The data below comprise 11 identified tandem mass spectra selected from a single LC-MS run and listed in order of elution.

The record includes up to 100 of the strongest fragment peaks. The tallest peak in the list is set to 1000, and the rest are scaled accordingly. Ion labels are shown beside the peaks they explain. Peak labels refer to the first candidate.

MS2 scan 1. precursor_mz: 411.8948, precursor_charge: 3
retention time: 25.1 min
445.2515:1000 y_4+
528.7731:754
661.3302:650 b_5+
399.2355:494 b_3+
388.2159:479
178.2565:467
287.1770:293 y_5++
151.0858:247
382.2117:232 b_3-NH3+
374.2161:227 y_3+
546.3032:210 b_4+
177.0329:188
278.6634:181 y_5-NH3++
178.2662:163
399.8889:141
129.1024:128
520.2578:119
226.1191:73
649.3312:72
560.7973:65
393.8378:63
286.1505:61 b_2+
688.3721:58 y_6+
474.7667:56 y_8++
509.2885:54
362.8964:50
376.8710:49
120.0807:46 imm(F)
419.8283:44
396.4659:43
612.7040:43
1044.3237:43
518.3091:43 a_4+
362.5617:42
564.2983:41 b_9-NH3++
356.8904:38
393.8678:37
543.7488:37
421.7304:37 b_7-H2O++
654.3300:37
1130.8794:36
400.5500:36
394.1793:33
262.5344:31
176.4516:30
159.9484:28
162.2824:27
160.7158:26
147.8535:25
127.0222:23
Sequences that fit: {"REIFDKARQA": "very high"}
Molecular formula: C53H88N18O16
Calculated mass: 1232.6626 Da
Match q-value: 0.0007

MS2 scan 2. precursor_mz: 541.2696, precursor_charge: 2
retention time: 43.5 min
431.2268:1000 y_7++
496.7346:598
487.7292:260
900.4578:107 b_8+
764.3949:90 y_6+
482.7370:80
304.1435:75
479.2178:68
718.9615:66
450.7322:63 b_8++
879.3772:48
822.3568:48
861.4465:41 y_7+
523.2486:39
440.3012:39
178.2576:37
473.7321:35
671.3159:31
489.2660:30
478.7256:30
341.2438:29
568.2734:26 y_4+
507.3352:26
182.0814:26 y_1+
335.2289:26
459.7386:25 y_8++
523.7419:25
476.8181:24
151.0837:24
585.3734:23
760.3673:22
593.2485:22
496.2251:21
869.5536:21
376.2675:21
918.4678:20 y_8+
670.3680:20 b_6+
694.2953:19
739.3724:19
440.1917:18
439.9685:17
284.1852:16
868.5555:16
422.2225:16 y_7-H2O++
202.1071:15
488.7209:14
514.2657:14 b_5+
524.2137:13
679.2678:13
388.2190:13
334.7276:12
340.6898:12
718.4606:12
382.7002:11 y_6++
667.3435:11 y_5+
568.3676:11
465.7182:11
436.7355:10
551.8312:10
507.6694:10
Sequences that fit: {"YGPPVRTEY": "very high"}
Molecular formula: C50H72N12O15
Calculated mass: 1080.5240 Da
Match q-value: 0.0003

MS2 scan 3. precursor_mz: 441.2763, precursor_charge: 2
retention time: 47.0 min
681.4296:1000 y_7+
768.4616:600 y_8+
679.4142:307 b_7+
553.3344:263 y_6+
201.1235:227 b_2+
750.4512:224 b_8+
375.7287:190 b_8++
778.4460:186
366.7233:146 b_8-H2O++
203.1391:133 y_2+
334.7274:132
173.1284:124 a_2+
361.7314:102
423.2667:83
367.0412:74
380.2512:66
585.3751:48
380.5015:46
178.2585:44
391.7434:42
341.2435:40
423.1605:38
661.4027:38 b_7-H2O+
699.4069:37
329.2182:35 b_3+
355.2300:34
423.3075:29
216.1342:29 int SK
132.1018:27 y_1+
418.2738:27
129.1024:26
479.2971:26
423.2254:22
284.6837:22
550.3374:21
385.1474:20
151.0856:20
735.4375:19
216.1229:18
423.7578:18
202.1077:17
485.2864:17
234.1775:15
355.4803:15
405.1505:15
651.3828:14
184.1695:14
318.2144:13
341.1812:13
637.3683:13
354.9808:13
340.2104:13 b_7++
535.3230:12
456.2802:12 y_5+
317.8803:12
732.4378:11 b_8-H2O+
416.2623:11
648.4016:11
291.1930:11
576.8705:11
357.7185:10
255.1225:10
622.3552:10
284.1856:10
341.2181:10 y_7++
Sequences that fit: {"ISKPPGVAL": "very high"}
Molecular formula: C41H72N10O11
Calculated mass: 880.5382 Da
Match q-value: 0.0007

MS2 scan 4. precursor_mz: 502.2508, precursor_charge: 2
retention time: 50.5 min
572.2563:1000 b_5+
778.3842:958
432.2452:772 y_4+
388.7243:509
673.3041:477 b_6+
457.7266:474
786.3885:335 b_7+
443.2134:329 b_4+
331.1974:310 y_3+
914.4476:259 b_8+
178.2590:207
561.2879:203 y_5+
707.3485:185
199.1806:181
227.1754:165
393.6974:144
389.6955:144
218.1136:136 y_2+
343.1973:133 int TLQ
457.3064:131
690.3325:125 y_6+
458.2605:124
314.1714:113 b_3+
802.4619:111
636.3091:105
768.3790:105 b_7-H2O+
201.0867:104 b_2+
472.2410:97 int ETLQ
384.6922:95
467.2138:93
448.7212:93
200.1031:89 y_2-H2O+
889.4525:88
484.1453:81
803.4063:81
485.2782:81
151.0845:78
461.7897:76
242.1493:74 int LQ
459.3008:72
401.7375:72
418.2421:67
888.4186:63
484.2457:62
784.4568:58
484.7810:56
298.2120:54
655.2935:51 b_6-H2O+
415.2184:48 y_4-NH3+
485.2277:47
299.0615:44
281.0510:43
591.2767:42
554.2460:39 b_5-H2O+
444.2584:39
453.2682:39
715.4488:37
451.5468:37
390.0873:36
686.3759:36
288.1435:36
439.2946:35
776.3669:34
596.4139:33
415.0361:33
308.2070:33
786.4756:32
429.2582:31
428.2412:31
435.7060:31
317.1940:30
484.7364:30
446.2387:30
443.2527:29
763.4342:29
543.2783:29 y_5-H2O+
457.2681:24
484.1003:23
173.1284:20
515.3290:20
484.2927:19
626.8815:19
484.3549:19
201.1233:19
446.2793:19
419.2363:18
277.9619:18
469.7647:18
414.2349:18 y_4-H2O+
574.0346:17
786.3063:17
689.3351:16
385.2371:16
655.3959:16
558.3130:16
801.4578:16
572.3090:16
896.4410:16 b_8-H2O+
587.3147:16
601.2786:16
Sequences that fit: {"AEIEETLQA": "very high"}
Molecular formula: C42H70N10O18
Calculated mass: 1002.4870 Da
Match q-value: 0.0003

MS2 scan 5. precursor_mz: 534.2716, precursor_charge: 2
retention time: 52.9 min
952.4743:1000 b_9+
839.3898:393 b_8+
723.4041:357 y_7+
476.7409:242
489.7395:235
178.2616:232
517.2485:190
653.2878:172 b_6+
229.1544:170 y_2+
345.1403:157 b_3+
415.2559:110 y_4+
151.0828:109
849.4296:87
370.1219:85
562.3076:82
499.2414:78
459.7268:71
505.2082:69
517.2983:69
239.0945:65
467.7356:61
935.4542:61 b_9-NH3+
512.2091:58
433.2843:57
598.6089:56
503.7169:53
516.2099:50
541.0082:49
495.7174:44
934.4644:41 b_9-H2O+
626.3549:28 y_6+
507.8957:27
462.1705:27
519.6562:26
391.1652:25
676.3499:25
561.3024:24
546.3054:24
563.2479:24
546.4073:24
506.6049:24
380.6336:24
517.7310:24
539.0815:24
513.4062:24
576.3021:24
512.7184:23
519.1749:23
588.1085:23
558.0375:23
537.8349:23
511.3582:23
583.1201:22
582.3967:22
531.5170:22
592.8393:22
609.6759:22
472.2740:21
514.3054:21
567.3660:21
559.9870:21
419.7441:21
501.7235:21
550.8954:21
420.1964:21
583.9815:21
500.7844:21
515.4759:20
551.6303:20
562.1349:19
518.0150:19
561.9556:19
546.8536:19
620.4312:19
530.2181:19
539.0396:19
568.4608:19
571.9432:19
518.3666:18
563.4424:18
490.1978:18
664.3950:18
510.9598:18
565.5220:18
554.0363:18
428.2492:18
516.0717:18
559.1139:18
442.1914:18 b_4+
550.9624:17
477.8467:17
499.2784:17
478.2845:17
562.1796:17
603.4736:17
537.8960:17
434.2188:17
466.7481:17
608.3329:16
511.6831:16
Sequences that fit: {"SEQPPNSVLP": "very high"}
Molecular formula: C46H74N12O17
Calculated mass: 1066.5295 Da
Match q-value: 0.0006

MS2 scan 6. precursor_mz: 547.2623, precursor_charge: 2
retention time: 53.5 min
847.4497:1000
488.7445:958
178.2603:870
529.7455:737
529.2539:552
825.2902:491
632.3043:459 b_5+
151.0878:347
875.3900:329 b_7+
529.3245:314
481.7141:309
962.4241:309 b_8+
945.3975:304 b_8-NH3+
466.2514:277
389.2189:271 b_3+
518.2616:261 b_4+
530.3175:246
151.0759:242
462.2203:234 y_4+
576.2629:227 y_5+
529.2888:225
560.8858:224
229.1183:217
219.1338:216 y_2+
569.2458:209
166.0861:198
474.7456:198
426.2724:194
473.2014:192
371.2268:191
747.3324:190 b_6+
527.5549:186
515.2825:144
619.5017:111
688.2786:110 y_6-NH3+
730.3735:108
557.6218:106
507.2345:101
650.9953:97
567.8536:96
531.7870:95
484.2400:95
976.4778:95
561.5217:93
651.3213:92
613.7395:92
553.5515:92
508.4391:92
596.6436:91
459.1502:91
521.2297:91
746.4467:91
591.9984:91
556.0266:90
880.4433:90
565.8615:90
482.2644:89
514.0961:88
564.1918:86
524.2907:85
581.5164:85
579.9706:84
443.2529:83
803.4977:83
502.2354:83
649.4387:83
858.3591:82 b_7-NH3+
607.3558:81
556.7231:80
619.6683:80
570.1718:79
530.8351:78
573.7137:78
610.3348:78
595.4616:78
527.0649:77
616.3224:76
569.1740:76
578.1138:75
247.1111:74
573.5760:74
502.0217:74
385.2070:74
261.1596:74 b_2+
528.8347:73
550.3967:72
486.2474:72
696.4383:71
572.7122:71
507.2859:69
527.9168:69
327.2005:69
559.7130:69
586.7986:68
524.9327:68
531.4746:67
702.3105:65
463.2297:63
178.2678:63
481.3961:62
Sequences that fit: {"FLQENDQSL": "very high"}
Molecular formula: C47H72N12O18
Calculated mass: 1092.5088 Da
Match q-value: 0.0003

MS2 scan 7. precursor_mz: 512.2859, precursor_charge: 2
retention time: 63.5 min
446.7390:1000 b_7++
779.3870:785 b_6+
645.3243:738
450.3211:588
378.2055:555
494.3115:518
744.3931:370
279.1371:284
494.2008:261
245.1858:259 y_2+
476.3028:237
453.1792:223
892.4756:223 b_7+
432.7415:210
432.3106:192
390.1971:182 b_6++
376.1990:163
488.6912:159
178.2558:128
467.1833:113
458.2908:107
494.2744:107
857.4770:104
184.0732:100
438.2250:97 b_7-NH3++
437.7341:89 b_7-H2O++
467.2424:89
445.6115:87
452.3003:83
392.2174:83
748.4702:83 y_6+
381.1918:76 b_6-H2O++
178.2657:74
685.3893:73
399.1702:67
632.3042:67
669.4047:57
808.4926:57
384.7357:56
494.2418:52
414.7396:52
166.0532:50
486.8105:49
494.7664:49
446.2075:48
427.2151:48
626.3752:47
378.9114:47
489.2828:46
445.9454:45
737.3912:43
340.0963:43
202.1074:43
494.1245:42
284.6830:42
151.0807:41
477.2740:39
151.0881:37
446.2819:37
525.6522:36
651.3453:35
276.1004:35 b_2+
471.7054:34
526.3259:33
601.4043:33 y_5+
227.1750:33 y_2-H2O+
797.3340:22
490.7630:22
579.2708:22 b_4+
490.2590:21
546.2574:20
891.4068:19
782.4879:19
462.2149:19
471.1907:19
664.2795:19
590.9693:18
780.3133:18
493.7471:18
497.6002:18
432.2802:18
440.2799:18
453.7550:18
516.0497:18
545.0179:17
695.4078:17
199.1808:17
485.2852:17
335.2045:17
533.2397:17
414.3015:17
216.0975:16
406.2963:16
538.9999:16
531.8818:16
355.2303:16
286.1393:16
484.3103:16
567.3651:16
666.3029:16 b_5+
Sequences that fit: {"M[Oxidation]QFRSILI": "very high"}
Molecular formula: C46H78N12O12S
Calculated mass: 1022.5583 Da
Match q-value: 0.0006
Apparently also in the isolation window: VADPYVVIM[Oxidation], 2+, precursor 511.76. Ions: y_1+ 166.0532, y_2+ 279.1371, b_3+ 286.1393, y_3+ 378.2055, y_4+ 477.2740, b_5+ 546.2574, b_6+ 645.3243, y_6+ 737.3912, b_7+ 744.3931, b_8+ 857.4770

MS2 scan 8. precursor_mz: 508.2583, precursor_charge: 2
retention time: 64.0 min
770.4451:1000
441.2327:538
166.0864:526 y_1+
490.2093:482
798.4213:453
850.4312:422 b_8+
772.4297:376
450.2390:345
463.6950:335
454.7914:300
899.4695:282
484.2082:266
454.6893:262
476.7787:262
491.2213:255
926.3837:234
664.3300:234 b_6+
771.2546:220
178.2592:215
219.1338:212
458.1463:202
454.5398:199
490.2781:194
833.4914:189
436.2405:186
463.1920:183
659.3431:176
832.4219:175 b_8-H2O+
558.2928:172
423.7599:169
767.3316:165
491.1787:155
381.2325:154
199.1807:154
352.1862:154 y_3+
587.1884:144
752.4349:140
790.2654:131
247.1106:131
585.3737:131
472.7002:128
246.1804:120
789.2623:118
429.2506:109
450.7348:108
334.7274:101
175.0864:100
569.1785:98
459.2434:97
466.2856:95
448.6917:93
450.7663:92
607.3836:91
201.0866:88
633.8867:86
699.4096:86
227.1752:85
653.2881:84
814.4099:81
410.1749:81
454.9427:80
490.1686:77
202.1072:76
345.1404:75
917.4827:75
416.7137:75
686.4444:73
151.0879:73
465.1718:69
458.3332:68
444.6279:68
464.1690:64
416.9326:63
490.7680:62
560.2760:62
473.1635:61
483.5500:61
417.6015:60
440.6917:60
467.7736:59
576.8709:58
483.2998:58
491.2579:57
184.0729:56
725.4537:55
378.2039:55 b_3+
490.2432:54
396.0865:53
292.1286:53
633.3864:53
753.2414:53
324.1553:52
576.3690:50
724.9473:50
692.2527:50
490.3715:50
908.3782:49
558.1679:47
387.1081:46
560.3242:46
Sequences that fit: {"TIYQSASVF": "high"}
Molecular formula: C47H70N10O15
Calculated mass: 1014.5022 Da
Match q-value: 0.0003
Apparently also in the isolation window: VM[Oxidation]YKFLTV, 2+, precursor 508.78. Ions: y_2+ 219.1338, b_2+ 247.1106, b_3+ 410.1749, y_5+ 607.3836, y_6+ 770.4451, b_6+ 798.4213, b_7+ 899.4695, y_7+ 917.4827

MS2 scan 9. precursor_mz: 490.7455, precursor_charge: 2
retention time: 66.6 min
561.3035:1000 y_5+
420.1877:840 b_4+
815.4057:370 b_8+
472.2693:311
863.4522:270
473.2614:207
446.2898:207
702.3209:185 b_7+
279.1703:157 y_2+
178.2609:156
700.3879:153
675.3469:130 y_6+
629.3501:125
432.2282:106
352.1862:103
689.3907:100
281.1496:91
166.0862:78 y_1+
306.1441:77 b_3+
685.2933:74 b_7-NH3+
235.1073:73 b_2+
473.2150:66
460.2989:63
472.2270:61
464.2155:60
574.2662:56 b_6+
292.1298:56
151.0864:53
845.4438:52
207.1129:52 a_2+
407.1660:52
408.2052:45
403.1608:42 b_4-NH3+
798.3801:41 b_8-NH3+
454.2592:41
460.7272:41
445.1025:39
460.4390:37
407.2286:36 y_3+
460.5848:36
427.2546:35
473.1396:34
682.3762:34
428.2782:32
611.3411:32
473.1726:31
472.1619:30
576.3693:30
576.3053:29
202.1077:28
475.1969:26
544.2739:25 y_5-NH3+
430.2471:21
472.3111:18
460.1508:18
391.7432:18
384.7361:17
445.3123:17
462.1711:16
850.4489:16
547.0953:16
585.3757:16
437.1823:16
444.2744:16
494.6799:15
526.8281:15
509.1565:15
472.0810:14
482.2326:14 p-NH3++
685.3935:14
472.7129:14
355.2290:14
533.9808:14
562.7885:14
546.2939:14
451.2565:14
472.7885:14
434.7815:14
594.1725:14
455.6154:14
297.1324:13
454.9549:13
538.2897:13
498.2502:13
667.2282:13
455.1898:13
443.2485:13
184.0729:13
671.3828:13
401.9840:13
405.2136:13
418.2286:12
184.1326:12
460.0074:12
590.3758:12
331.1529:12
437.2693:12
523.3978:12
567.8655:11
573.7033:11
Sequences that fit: {"YAANPGQLF": "very high"}
Molecular formula: C46H65N11O13
Calculated mass: 979.4763 Da
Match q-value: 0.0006
Apparently also in the isolation window: ILDTSVAYV, 2+, precursor 490.77. Ions: y_2+ 281.1496, y_3+ 352.1862, b_4+ 443.2485, y_4+ 451.2565, y_5+ 538.2897, b_6+ 629.3501, b_7+ 700.3879, b_8+ 863.4522

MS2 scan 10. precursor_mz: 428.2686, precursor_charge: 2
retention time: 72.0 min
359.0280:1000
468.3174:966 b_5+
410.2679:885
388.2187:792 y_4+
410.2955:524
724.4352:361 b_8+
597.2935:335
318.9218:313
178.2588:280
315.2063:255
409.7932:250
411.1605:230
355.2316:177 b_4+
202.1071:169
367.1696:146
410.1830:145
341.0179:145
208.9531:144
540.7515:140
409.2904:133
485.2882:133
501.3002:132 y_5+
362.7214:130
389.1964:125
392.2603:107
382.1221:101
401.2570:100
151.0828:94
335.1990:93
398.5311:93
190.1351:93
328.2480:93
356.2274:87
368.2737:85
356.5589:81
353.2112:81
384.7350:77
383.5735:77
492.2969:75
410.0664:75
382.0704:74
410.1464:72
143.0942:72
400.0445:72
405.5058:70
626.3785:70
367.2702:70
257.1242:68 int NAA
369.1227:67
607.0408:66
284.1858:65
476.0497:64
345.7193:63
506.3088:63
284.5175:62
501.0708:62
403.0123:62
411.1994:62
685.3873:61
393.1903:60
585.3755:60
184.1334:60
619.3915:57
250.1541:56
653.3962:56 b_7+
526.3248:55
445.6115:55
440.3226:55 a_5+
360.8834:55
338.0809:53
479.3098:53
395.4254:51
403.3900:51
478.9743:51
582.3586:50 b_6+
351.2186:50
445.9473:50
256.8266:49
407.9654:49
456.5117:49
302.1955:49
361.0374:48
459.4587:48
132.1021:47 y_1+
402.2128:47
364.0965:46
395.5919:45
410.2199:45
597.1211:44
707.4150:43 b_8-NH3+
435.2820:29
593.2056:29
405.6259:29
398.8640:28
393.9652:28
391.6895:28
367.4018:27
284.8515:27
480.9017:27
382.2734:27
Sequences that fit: {"AVALINAAI": "high"}
Molecular formula: C39H70N10O11
Calculated mass: 854.5226 Da
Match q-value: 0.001

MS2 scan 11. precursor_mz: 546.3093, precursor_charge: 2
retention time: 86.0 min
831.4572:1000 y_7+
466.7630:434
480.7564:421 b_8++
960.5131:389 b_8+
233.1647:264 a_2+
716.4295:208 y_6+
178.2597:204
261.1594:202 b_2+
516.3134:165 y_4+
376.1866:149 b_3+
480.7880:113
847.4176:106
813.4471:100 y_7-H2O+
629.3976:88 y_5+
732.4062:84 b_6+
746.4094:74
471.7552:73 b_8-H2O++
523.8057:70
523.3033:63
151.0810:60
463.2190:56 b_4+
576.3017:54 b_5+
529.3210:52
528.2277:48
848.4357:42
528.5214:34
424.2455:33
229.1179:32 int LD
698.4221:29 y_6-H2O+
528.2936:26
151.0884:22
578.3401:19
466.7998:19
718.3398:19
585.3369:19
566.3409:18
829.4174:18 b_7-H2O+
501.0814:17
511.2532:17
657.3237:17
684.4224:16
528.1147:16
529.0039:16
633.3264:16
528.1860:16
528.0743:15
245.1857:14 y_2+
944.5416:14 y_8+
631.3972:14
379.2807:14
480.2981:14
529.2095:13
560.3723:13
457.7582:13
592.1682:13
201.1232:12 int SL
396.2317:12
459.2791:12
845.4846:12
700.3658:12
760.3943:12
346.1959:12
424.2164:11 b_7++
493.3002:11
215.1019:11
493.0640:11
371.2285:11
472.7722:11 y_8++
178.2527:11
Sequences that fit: {"FLDSLRDLI": "very high"}
Molecular formula: C50H82N12O15
Calculated mass: 1090.6023 Da
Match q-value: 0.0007

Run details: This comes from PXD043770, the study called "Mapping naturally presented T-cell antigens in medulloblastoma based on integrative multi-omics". Sampled organism(s): Homo sapiens. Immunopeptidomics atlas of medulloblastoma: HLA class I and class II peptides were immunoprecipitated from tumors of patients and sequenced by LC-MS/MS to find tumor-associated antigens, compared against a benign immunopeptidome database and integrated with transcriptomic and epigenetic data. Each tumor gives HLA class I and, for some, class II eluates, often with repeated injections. Sample details: material: brain tumor tissue; clinical group: medulloblastoma; extract: HLA class I immunoprecipitation (W6/32). Digestion protocol: none (no protease). Data were collected with CID fragmentation on Orbitrap Fusion Lumos.